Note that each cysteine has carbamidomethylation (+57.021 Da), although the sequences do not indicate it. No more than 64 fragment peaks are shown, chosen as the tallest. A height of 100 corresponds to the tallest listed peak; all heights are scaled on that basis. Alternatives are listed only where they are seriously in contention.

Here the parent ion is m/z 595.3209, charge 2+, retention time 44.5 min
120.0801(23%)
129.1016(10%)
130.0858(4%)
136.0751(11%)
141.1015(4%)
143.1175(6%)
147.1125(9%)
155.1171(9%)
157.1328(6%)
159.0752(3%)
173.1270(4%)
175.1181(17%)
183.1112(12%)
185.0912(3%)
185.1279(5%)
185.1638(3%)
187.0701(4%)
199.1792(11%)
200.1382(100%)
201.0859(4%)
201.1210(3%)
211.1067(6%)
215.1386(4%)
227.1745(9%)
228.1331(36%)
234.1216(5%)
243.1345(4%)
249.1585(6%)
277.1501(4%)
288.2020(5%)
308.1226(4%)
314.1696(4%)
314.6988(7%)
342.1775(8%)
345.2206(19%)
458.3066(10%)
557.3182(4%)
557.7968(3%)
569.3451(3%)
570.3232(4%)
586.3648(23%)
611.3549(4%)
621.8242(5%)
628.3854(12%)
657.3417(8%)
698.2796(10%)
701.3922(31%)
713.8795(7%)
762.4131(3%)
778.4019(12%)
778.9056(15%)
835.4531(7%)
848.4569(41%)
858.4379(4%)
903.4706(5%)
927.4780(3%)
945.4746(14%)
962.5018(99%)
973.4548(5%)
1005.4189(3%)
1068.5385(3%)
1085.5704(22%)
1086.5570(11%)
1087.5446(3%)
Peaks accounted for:
120.08 → immonium F
175.12 → y1
200.14 → a2
211.11 → b2-NH3
228.13 → b2
288.20 → y2
342.18 → b3
345.22 → y3
458.31 → y4
586.36 → y5
701.39 → y6
848.46 → y7
945.47 → y8-NH3
962.50 → y8
Suggested sequence: NLNFDQIGIR
Reliability: high
Modified residues: none
Formula: C52H84N16O16
Monoisotopic mass: 1188.6251 Da
Mass error: +1.8 ppm
Cleavages seen: 8 of 9
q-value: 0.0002
From protein: C2H2-type domain-containing protein (row-1, A5JYT9)
Observed mass: 1188.627 Da
Stretches of unproven order: N1-L2

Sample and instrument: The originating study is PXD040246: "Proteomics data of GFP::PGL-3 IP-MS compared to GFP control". Sampled organism(s): Caenorhabditis elegans. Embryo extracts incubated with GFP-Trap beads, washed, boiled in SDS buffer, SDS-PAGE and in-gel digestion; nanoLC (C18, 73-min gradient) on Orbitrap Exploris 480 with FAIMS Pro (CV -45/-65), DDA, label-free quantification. Enzyme used for proteolysis: trypsin. Acquired on Orbitrap Exploris 480 with HCD.